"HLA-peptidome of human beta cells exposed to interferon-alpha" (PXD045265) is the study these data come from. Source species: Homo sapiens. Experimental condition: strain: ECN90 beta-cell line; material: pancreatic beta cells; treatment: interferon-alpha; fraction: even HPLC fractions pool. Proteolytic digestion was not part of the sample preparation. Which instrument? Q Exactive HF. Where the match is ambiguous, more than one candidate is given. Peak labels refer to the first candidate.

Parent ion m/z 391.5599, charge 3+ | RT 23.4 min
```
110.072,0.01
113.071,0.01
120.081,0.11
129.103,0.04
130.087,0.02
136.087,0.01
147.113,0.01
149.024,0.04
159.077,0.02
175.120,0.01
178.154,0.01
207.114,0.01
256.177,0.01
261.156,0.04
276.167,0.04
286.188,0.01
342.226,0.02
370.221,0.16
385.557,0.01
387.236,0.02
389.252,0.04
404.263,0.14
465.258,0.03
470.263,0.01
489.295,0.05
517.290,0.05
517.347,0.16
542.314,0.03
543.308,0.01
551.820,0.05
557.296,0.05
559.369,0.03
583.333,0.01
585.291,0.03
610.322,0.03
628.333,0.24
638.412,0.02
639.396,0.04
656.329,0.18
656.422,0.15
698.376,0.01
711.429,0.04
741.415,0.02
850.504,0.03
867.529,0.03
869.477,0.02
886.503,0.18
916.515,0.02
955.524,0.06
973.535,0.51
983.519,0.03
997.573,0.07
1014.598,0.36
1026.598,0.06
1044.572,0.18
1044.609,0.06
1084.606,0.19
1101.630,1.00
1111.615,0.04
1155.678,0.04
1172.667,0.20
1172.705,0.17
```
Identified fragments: 110.072 imm H; 120.081 imm F; 129.103 y1-H2O; 130.087 y1-NH3; 147.113 y1; 159.077 b2; 286.188 y2-NH3; 385.557 parent-H2O 3+; 387.236 y3-NH3; 404.263 y3; 517.347 y4; 542.314 y9-H2O 2+; 628.333 a6; 656.329 b6; 711.429 y6; 850.504 y7-NH3; 867.529 y7; 997.573 y8-NH3; 1014.598 y8; 1084.606 y9-NH3; 1101.630 y9; 1172.667 parent
What it could be:
- ASFRGHITRK [almost certain]
Mods: none
Explained intensity: 55%
Backbone bonds with an ion: 7 of 9
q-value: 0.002
From protein: Neuromodulin (GAP43, P17677)
Neutral mass: 1171.658 Da
Order not fixed by the main ion series: G5-H6, T8-R9
Likely also present: RVNFPQRKK, charge 3, m/z 391.57; its peaks: 256.177 b2; 370.221 b3; 517.290 b4; 559.369 y4; 656.422 y5; 1026.598 b8